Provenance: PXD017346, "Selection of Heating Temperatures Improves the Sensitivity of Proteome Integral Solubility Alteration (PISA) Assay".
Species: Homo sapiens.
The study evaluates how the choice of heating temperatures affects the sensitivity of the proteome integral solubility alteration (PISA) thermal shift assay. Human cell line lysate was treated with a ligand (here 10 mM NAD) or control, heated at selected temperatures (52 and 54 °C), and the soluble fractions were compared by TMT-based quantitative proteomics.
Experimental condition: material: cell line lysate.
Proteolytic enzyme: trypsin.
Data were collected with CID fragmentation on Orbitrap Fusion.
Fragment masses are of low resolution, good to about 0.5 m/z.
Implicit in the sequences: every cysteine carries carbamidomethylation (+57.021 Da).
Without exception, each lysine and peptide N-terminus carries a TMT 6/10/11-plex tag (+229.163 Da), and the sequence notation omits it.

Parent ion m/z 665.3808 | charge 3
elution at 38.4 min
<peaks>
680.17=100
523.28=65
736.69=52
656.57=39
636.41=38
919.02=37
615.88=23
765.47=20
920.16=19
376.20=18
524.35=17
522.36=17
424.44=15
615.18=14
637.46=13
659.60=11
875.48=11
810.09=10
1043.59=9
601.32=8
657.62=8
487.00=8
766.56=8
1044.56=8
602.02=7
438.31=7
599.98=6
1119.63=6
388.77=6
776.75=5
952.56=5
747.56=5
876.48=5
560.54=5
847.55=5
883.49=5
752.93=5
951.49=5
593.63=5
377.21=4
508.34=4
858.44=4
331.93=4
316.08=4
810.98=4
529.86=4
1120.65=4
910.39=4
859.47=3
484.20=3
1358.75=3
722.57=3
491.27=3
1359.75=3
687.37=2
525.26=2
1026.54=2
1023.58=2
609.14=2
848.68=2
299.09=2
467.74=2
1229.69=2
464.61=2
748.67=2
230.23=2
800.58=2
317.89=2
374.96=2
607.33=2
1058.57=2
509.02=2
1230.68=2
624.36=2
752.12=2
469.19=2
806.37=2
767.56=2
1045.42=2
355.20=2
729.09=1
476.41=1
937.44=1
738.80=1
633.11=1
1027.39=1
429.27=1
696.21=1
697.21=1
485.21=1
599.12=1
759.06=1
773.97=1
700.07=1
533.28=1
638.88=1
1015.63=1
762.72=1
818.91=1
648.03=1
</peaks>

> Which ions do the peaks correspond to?
y1 = 376.20, b4 2+ = 388.77, b5 2+ = 438.31, b6 2+ = 487.00, b7 2+ = 522.36, y2 = 523.28, y2 isotope = 524.35, y7 2+ = 560.54, y8-NH3 2+ or y8-H2O 2+ = 601.32, b8 2+ = 615.18, y3 = 636.41, y3 isotope = 637.46, prec-H2O 3+ = 659.60, b9 2+ = 680.17, b10 2+ = 736.69, y4 = 765.47, y4 isotope = 766.56, b11 2+ = 810.09, b5-NH3 = 858.44, b5 = 875.48, b5 isotope = 876.48, y5 = 951.49, b7-NH3 = 1026.54, b7-NH3 isotope = 1027.39, b7 = 1043.59, y7 = 1119.63, y7 isotope = 1120.65, b8 = 1229.69, b8 isotope = 1230.68, b9 = 1358.75, b9 isotope = 1359.75

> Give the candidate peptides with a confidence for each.
FRENVPAWEIFK
How sure: confident, 99%

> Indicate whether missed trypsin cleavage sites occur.
Yes; the enzyme missed 1, after R2.

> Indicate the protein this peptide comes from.
RNA helicase aquarius (AQR, O60306), residues 102 to 113.